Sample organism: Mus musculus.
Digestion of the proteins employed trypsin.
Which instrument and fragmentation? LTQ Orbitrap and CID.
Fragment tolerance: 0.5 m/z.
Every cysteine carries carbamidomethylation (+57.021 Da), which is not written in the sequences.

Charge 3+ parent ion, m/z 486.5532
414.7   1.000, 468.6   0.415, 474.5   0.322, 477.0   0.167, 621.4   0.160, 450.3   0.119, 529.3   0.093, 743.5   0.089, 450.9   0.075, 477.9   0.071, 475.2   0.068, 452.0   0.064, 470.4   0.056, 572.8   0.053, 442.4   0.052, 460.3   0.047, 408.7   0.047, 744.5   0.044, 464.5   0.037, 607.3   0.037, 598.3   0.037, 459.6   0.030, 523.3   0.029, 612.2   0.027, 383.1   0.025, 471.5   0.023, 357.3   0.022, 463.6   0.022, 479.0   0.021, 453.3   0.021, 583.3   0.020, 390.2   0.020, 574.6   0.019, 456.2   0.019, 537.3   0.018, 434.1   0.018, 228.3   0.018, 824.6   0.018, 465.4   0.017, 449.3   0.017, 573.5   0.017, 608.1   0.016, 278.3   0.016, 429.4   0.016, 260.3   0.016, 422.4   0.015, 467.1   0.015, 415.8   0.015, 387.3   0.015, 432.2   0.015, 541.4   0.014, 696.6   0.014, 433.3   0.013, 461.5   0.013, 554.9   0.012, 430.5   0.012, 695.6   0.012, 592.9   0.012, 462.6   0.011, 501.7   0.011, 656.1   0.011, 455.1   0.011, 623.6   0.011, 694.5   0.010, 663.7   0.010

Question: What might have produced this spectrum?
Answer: ESPSSAADDHSVQK, 99%

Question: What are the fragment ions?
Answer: b4-H2O = 383.1; y7++ or y12+++ = 414.7; y8++ = 450.3; y9-H2O++ = 477.0; y10++ = 529.3; y11++ = 572.8; y5 = 598.3; y12++ = 621.4

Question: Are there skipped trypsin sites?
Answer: No.

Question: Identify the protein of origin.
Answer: Bridge-like lipid transfer protein family member 1 (Bltp1, A2AAE1), residues 1251 to 1264.

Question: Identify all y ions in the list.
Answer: y5, y8, y10, y11 and y12.